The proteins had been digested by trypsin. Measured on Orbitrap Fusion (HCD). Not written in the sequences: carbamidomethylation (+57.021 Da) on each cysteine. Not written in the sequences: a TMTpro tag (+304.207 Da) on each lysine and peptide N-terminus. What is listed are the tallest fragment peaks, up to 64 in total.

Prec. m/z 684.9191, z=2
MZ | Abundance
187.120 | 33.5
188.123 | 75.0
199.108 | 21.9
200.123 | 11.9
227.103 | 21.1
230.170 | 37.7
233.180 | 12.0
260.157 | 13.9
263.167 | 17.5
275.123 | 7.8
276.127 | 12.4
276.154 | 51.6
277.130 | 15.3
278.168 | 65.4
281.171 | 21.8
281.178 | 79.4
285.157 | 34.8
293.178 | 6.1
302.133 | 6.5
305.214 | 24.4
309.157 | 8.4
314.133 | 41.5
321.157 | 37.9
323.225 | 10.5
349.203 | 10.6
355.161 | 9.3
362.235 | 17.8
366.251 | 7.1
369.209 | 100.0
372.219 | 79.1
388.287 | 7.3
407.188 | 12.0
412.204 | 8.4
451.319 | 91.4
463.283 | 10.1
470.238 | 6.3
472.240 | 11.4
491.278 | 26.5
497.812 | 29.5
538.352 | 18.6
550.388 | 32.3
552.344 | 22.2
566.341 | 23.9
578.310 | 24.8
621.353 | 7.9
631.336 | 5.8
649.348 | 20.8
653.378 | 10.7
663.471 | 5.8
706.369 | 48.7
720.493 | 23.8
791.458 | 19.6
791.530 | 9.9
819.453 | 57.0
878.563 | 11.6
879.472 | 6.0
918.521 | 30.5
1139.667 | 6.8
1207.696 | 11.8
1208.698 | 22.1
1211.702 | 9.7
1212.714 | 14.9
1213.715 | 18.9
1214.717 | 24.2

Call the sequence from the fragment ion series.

Precursor m/z 684.9191 at 2+ works out to 1367.824 Da neutral mass.

y series read C-terminus first; origin at water plus a proton (19.018):
y1 451.319: +432.301 = K(+304.21)
y2 550.388: +99.069 = V
y3 663.471: +113.083 = L/I
y4 720.493: +57.022 = G
y5 791.530: +71.037 = A
y6 878.563: +87.033 = S
Taking the last y ion from MH+ leaves 490.27 = maybe W, or A + D, or E + G, after taking off the terminal +304.21; order not shown

b series, N-terminal end first, starting from the mass of a proton (1.007):
b1 362.235: +361.228 = G with the terminal +304.21
b2 491.278: +129.043 = E
b3 578.310: +87.032 = S
b4 649.348: +71.038 = A
b5 706.369: +57.021 = G
b6 819.453: +113.084 = L/I
b7 918.521: +99.068 = V
Remainder from the last b ion to MH+ minus water: 432.30 = K(+304.21)

So the match is GESAGLVK, and its mass works out to 1367.827 Da. The ladders do not distinguish L from I.

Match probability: 99%
Interpreted peaks:
| m/z | ion |
|---|---|
| 451.319 | y1+ |
| 550.388 | y2+ |
| 663.471 | y3+ |
| 720.493 | y4+ |
| 791.530 | y5+ |
| 878.563 | y6+ |
| 362.235 | b1+ |
| 491.278 | b2+ |
| 578.310 | b3+ |
| 649.348 | b4+ |
| 706.369 | b5+ |
| 819.453 | b6+ |
| 918.521 | b7+ |
| 631.336 | b4-H2O+ |
| 463.283 | a2+ |
| 621.353 | a4+ |
| 791.458 | a6+ |
| 305.214 | tag ion |